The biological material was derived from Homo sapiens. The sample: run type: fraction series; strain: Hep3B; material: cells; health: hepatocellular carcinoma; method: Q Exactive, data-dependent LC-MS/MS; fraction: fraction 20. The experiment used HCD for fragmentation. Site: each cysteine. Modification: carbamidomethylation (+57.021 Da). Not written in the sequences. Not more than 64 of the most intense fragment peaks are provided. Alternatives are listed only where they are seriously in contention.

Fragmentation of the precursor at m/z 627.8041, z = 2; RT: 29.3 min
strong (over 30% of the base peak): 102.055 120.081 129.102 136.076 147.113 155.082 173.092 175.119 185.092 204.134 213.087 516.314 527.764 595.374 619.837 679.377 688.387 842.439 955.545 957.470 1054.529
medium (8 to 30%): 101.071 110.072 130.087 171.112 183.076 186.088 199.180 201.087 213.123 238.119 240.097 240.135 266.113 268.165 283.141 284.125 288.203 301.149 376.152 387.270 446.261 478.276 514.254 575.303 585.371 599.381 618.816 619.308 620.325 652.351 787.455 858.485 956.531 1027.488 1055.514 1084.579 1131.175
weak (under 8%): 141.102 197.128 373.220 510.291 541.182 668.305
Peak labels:
| m/z | ion |
|---|---|
| 175.12 | y1 +R |
| 288.20 | y2 +I |
| 387.27 | y3 +V |
| 516.31 | y4 +E |
| 679.38 | y5 +Y |
| 842.44 | y6 +Y |
| 957.47 | y7 +D |
| 1054.53 | y8 +P |
| 527.76 | y8^2 |
| 201.09 | b2 +EA |
| 183.08 | b2-H2O |
| 102.06 | a1 |
| 173.09 | a2 |
| 284.13 | APD internal |
| 376.15 | PDY internal |
| 136.08 | imm(Y) |
Proposed peptides:
1) EAPDYYEVIR (99%)
Modifications: none
Formula: C57H83N13O19
Mass error: +0.7 ppm
Share of listed intensity explained: 38%
Measured neutral mass: 1253.594 Da
Stretches of unproven order: E1-A2